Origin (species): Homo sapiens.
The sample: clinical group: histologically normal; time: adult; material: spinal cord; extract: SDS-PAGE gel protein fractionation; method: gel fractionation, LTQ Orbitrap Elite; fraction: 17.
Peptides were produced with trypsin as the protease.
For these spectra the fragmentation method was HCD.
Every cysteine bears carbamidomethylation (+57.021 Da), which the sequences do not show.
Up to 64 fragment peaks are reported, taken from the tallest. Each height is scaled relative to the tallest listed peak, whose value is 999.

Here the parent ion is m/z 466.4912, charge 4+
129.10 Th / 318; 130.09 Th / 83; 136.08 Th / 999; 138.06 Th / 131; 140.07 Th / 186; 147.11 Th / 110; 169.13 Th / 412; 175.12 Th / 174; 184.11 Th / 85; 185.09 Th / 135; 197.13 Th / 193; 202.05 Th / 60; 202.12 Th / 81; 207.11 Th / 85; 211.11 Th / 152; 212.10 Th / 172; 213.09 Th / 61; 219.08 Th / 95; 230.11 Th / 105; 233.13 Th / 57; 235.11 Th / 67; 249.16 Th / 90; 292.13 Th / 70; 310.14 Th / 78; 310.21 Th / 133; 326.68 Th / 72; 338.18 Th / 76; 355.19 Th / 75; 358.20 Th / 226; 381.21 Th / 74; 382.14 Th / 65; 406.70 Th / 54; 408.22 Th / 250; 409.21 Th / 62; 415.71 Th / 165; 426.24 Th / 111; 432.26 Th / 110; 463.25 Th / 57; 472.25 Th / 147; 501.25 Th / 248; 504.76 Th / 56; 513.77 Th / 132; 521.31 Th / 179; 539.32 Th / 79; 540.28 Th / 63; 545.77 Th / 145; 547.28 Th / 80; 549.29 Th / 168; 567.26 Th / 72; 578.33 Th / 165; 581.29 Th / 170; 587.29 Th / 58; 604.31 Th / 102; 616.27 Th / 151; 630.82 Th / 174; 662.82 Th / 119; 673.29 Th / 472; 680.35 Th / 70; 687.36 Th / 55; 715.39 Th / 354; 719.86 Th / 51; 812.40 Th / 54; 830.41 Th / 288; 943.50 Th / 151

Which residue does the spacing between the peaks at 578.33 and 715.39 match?
The match is histidine (H): gap 137.06, residue mass 137.06.

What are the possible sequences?
QTPVLYAM[Oxidation]LDHSRSTK (prob. 0.99)

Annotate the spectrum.
m/z 129.10: y1-H2O
m/z 130.09: y1-NH3
m/z 136.08: imm. Y
m/z 147.11: y1
m/z 169.13: PV-CO internal
m/z 197.13: PV internal
m/z 202.12: a2
m/z 207.11: YA-CO internal
m/z 212.10: b2-H2O
m/z 213.09: b2-NH3
m/z 219.08: AM[Oxidation] internal
m/z 230.11: b2
m/z 235.11: YA internal
m/z 310.14: b3-NH3
m/z 310.21: PVL internal
m/z 358.20: y6^2
m/z 382.14: YAM[Oxidation] internal
m/z 406.70: y7-H2O^2
m/z 408.22: b4-H2O
m/z 409.21: b4-NH3
m/z 415.71: y7^2
m/z 426.24: b4
m/z 463.25: y8-H2O^2
m/z 472.25: y8^2
m/z 513.77: y9-CH4SO^2
m/z 521.31: b5-H2O
m/z 539.32: b5
m/z 545.77: y9^2
m/z 549.29: y10-CH4SO^2
m/z 578.33: y5
m/z 581.29: y10^2
m/z 630.82: y11-CH4SO^2
m/z 662.82: y11^2
m/z 715.39: y6
m/z 812.40: y7-H2O
m/z 830.41: y7
m/z 943.50: y8

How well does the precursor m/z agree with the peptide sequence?
Calc. m/z 466.4912, error 0.0 ppm.

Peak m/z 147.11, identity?
m/z 147.11, ion y1, the last residue (K), charge 1+.

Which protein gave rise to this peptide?
Myelin protein P0 (MPZ, P25189), residues 215 to 230.